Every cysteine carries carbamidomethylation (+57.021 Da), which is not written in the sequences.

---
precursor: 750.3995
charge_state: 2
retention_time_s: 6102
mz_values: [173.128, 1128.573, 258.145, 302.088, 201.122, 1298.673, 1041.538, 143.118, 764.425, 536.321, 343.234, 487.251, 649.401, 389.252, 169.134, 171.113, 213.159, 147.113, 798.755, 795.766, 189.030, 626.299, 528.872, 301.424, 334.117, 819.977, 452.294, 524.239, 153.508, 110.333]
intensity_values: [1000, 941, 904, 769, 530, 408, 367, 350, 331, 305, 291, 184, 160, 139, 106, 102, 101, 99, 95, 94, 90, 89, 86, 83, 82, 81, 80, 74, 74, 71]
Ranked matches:
- FLKFIDTVM[Oxidation]QNK (90%)
Mods: oxidation on M9; Elemental formula: C69H110N16O19S; Theoretical neutral mass: 1498.7854 Da; Error: -0.6 ppm; Explained intensity: 13%; Cleavages seen: 5 of 11; Protein match: U3 small nucleolar RNA-associated protein 12 (DIP2, Q12220); Protein positions: 832-843; Taxon: Saccharomyces cerevisiae; Precursor neutral mass: 1498.784 Da; Residues whose order the peaks leave open: F1-K3, T7-N11
Annotated peaks:
147.11 → y(1)
389.25 → b(3)
536.32 → b(4)
649.40 → b(5)
764.43 → b(6)

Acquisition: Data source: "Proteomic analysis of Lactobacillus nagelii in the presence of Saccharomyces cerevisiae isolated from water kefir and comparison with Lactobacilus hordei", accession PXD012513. Label-free proteomics of water kefir lactic acid bacteria (Lactobacillus nagelii and Lactobacillus hordei) grown alone or in co-culture with Saccharomyces cerevisiae, to predict metabolic exchange between bacteria and yeast. Cultures were grown in water kefir medium for 10 h in triplicate; this dataset holds a single-culture L. hordei run. The sample: organism: Liquorilactobacillus hordei; strain: TMW 1.1822; material: whole culture cells; treatment: none (single culture); time: 10 hour; medium: water kefir medium. Digestion protease: trypsin. Fragmentation: HCD; instrument: Q Exactive HF.